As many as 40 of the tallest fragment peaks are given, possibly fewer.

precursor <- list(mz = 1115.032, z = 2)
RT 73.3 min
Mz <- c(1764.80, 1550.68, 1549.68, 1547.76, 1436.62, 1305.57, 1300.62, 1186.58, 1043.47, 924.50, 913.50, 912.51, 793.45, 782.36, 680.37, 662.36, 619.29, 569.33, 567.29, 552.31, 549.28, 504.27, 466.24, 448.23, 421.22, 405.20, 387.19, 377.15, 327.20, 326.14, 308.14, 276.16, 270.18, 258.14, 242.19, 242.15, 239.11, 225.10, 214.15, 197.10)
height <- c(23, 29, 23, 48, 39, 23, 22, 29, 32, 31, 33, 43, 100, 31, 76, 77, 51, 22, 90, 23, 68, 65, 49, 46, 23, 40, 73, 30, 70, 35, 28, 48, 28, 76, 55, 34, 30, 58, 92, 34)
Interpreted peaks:
276.16  y2
405.20  y3
504.27  y4
619.29  y5
782.36  y6
1043.47  y8
1305.57  y10
1436.62  y11
1549.68  y12
242.15  b2
466.24  b4
567.29  b5
680.37  b6
793.45  b7
924.50  b8
1186.58  b10
1300.62  b11
258.14  y2-18
387.19  y3-18
448.23  b4-18
549.28  b5-18
662.36  b6-18
214.15  a2
197.10  int SH-28
225.10  int SH
239.11  int HT
308.14  int SHT-18
326.14  int SHT
377.15  int FDN
1550.68  y12 M+1
Leading candidate: [Carbamidomethyl]-ALSHTLLMFDNFYDVEEK (confidence 0.75)

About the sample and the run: Organism: Escherichia coli. The proteins had been digested by trypsin. Instrument: Q Exactive (fragmentation by HCD).